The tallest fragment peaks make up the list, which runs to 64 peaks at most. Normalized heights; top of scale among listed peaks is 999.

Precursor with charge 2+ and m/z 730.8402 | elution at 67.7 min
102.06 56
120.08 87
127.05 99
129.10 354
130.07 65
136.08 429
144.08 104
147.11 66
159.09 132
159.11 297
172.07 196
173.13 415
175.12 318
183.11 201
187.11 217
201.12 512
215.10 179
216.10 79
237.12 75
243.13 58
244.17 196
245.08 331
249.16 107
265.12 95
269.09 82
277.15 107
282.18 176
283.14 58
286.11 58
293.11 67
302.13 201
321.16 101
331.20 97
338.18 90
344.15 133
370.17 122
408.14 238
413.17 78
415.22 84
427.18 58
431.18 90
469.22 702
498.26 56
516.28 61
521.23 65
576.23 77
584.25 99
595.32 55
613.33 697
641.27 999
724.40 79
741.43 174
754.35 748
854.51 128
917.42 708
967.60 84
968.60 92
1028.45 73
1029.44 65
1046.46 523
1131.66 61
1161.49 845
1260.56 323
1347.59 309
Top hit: ISVDEYIGDMYR
Probability correct: 99%
Alternatives: none close
Monoisotopic mass: 1459.6653 Da
Precursor error: +0.4 ppm
Explained intensity: 73%
Bond coverage: 11 of 11
Source protein: Reticulocalbin-3 (scf, Q9W0H8)
Neutral mass: 1459.666 Da
Residues whose order the peaks leave open: none
Fragment matches:
  102.06 immonium E
  136.08 immonium Y
  159.11 int(SV-CO)
  173.13 a2+
  175.12 y1+
  183.11 b2-H2O+
  187.11 int(SV)
  201.12 b2+
  215.10 int(VD)
  245.08 int(DE)
  249.16 int(YI-CO)
  265.12 int(EY-CO)
  277.15 int(YI)
  282.18 b3-H2O+
  293.11 int(EY)
  302.13 int(SVD)
  321.16 y2-NH3+
  338.18 y2+
  344.15 int(VDE)
  408.14 int(DEY)
  415.22 b4+
  431.18 int(SVDE)
  469.22 y3+
  521.23 int(DEYI)
  584.25 y4+
  641.27 y5+
  754.35 y6+
  917.42 y7+
  1028.45 y8-H2O+
  1029.44 y8-NH3+
  1046.46 y8+
  1161.49 y9+
  1260.56 y10+
  1347.59 y11+

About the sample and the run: organism=Drosophila melanogaster. Digestion was done with trypsin. Setup: Q Exactive, HCD.